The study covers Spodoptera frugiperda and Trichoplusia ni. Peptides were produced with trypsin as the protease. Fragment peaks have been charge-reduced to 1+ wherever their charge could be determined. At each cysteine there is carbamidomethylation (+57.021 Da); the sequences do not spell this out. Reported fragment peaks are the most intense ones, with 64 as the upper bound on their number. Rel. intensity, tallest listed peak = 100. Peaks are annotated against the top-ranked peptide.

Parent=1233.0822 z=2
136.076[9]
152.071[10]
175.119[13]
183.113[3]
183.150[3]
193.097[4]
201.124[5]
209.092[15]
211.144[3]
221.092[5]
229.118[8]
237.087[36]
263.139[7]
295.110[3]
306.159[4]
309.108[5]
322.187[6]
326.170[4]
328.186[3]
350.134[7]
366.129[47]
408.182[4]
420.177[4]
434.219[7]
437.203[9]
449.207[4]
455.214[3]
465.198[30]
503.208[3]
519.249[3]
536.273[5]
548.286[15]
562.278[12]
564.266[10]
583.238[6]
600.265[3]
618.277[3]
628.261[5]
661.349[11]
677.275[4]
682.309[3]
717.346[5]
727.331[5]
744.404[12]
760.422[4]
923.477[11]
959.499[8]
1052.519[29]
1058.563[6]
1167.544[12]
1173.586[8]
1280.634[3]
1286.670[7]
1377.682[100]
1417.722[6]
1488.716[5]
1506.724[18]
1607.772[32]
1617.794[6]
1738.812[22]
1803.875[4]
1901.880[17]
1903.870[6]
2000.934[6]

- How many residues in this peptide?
  Length: 22 residues.

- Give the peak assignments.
    175.119 y1
  322.187 y2
  548.286 y4
  744.404 y6
  959.499 y8
  1058.563 y9
  1173.586 y10
  1286.670 y11
  1417.722 y12
  1617.794 y14
  1803.875 y15
  1901.880 y16-NH3

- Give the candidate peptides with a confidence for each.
  TGVTSTDWAEMIDVSQPVPEFR
ID confidence: 0.98
Probably mixed in: GYEVVYM[Oxidation]TEPIDEYVVQQMR (2+, m/z 1233.07): b2 221.092, y2 306.159, b3 350.134, y3 434.219, y4 562.278, y5 661.349, y7 923.477, y8 1052.519, y9 1167.544, y10 1280.634, y11 1377.682, y12 1506.724, y13 1607.772, b16 1903.870